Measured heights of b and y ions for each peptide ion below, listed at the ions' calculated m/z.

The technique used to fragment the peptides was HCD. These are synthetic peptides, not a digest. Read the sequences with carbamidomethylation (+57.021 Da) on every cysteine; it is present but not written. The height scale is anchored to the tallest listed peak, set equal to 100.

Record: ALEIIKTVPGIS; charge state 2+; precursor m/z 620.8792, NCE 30
106.050/17(y1) 185.128/62(b2) 219.134/12(y2) 276.155/2(y3) 314.171/57(b3)
373.208/100(y4) 427.255/37(b4) 472.277/4(y5) 511.816/2(b10++) 540.339/18(b5)
585.361/3(y11++) 668.434/4(b6) 701.419/16(y7) 769.482/14(b7) 814.503/25(y8)
868.550/30(b8) 927.587/13(y9) 1022.624/54(b10) 1056.630/13(y10) 1135.708/3(b11)

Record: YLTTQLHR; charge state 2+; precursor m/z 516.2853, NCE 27
175.119/9(y1) 277.155/28(b2) 312.178/10(y2) 327.688/2(y5++) 378.212/36(y6++)
425.262/10(y3) 434.754/15(y7++) 553.320/13(y4) 607.309/1(b5) 654.368/25(y5)
720.393/2(b6) 755.416/100(y6) 857.452/3(b7) 868.500/8(y7)

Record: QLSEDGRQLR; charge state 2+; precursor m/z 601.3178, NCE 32
175.119/100(y1) 242.150/9(b2) 288.203/5(y2) 315.196/31(y5++) 372.709/3(y6++)
393.691/5(b7++) 416.262/6(y3) 457.720/6(b8++) 514.262/5(b9++) 537.289/7(y9++)
573.251/5(b5) 629.384/12(y5) 786.374/17(b7) 873.454/4(y7) 914.433/56(b8)
960.486/12(y8) 1027.517/42(b9)

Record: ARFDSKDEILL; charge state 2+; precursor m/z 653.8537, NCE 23
228.146/2(b2) 245.186/14(y2) 410.701/3(b7++) 475.222/11(b8++) 487.313/2(y4)
490.241/10(b4) 531.764/63(b9++) 577.273/3(b5) 588.306/100(b10++) 705.368/5(b6)
817.467/6(y7) 820.395/7(b7) 949.437/8(b8) 1062.521/18(b9) 1079.562/2(y9)

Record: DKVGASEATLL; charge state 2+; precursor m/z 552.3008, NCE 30
132.102/100(y1) 244.129/20(b2) 245.186/64(y2) 343.198/11(b3) 346.234/3(y3)
379.688/9(b8++) 400.219/5(b4) 430.211/12(b9++) 471.256/17(b5) 486.753/4(b10++)
546.313/10(y5) 558.288/9(b6) 687.331/20(b7) 704.383/18(y7) 758.368/31(b8)
859.416/97(b9) 972.500/43(b10)